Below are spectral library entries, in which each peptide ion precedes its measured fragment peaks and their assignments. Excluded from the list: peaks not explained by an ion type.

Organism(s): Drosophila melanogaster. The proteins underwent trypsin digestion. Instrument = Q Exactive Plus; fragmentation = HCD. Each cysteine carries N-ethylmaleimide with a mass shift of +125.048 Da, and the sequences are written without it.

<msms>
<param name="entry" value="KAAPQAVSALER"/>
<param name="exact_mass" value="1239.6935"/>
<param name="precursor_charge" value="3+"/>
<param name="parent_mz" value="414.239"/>
<mz>86.097 101.071 102.055 112.087 175.119 183.113 248.648 271.176 284.166 400.219 417.246 488.283 496.288 567.325 575.316 674.386 807.439</mz>
<intensity>100 8 12 9 36 6 11 8 10 6 14 15 14 42 64 8 6</intensity>
<annotation>"imm. L/I" "imm. Q" "imm. E" "imm. R-NH3" "y1" "b2-NH3" "b5++" "b3" "b6++" "y3-NH3" "y3" "y4" "b5" "b6" "y5" "y6" "b9-NH3"</annotation>
</msms>
Probability: 0.99

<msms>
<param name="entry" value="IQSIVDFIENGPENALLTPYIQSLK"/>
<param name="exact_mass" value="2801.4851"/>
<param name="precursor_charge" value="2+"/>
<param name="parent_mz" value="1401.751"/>
<mz>201.124 242.150 311.171 329.182 347.229 424.256 428.250 442.266 457.278 458.260 475.256 475.287 523.325 541.335 588.375 638.352 656.361 751.436 775.437 785.419 803.430 830.477 848.488 898.504 916.515 949.535 1045.554 1062.620 1159.602 1175.705 1216.622 1246.743 1360.791 1393.247 1586.880 1610.774 1627.795 1643.902 1723.867 1757.945 1836.949 1853.965 1868.975 1869.969 1886.988 1938.000 1955.017 2000.076 2147.141 2262.170 2361.235</mz>
<intensity>2 8 7 9 9 9 4 4 2 3 3 15 2 4 8 4 4 3 3 7 9 2 100 4 6 53 4 20 3 14 6 8 5 3 18 4 4 26 4 17 3 3 4 7 24 4 2 9 5 7 4</intensity>
<annotation>"SI internal" "b2" "b3-H2O" "b3" "y3" "b4-H2O" "QSIV internal" "b4" "y4-H2O" "y4-NH3" "IVDF internal" "y4" "b5-H2O" "b5" "y5" "b6-H2O" "b6" "y6" "a7" "b7-H2O" "b7" "y7-H2O" "y7" "b8-H2O" "b8" "y8" "b9" "y9" "b10" "y10" "b11" "y11" "y12" "precursor-NH3++" "y14" "b15-NH3" "b15" "y15" "b16-NH3" "y16" "b17-NH3" "b17" "y17-H2O" "y17-NH3" "y17" "b18-NH3" "b18" "y18" "y19" "y20" "y21"</annotation>
</msms>
Probability: 0.99